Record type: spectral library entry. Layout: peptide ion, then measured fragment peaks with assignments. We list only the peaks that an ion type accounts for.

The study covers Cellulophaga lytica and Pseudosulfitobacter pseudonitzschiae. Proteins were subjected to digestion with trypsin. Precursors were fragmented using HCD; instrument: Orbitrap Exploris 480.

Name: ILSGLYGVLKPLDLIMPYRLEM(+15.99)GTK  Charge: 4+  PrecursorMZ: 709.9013
129.102 = 0.29 <y1-H2O>
136.075 = 0.11 <imm Y>
147.113 = 0.05 <y1>
199.181 = 0.91 <a2>
227.175 = 0.37 <b2>
240.135 = 0.04 <LSG-H2O internal>
242.187 = 0.05 <LK internal>
258.145 = 0.17 <LSG internal>
320.162 = 0.07 <YGV internal>
326.172 = 0.04 <PLD internal>
343.235 = 0.05 <a4>
371.228 = 0.07 <b4>
421.209 = 0.04 <SGLY internal>
452.218 = 0.04 <y4>
555.785 = 0.06 <y9++>
598.317 = 0.04 <y15+++>
621.306 = 0.06 <y10++>
730.735 = 0.13 <y19+++>
734.393 = 0.12 <y12++>
785.099 = 0.18 <y20+++>
785.429 = 0.30 <y20+++ isotope>
822.791 = 0.04 <y21+++>
823.123 = 0.08 <y21+++ isotope>
841.798 = 0.13 <y22+++>
870.808 = 1.00 <y23+++>
896.974 = 0.52 <y15++>
908.498 = 0.21 <y24+++>
961.016 = 0.22 <y16++>
1017.563 = 0.23 <y17++>
1046.564 = 0.06 <y9-CH4SO>
1063.613 = 0.06 <b19-NH3++>
1067.096 = 0.05 <y18++>
1095.608 = 0.21 <y19++>
1110.559 = 0.19 <y9>
1241.594 = 0.09 <y10>
Assignment confidence: 99%